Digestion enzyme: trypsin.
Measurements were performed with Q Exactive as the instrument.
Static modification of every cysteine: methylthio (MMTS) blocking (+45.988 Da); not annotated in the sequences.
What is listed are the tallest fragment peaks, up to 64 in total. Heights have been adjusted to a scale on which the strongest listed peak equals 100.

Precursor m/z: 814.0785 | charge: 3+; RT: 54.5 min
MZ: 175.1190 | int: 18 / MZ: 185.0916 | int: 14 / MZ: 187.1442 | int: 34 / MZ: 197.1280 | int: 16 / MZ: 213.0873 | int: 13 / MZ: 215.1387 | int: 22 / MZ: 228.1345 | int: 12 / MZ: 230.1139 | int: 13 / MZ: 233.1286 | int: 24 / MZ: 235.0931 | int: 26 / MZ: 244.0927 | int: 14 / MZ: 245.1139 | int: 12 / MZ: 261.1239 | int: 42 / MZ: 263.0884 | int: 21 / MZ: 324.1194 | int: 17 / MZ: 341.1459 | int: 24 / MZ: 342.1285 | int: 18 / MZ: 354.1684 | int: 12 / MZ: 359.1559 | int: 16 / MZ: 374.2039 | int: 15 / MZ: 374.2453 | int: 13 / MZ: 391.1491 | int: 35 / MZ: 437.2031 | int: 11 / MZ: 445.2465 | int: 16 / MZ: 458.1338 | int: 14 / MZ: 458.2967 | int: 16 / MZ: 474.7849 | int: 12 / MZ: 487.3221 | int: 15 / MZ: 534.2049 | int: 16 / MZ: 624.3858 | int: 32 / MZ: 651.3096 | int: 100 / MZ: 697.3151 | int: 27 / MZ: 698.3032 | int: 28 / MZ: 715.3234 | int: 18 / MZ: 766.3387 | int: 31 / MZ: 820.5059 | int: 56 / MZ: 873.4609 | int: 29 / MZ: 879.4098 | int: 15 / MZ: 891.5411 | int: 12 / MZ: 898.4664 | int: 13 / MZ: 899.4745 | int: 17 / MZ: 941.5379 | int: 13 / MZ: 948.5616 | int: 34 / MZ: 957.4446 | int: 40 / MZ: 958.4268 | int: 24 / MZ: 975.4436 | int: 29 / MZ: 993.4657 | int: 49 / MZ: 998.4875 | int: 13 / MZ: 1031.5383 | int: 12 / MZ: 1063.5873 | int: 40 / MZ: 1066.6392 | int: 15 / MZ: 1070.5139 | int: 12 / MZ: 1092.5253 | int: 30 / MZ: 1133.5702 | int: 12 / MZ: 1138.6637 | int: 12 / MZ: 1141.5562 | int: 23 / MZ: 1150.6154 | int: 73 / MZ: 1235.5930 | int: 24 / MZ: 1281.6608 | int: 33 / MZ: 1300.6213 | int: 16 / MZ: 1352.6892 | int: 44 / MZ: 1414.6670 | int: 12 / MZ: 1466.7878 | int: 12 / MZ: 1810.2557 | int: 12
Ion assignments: internal PV (197.1280); b2-NH3 (213.0873); internal IN (228.1345); b2 (230.1139); internal PY-CO (233.1286); internal NE (244.0927); internal PY (261.1239); b3-H2O (341.1459); b3-NH3 (342.1285); b3 (359.1559); internal PYI (374.2039); y3 (374.2453); internal PYIA (445.2465); y9²⁺ (474.7849); y4 (487.3221); y5 (624.3858); b6-H2O (697.3151); b6-NH3 (698.3032); b6 (715.3234); y7 (820.5059); y8 (891.5411); y9 (948.5616); b8-H2O (957.4446); b8-NH3 (958.4268); b8 (975.4436); y10 (1063.5873); b9-H2O (1070.5139); b10-H2O (1141.5562); y11 (1150.6154); y12 (1281.6608); y13 (1352.6892)
Peptide candidates:
#1 QTEINEPYIAMSN(deam)GAPVHLNLK (confident, 99%)
Modified residues: deamidation on N13
Chemical formula: C107H170N28O35S
Matched intensity: 53%
Backbone bonds with an ion: 14 of 21
Residues the ladder does not order: Q1-T2, I4-E6, P7-Y8, P16-V17, N20-K22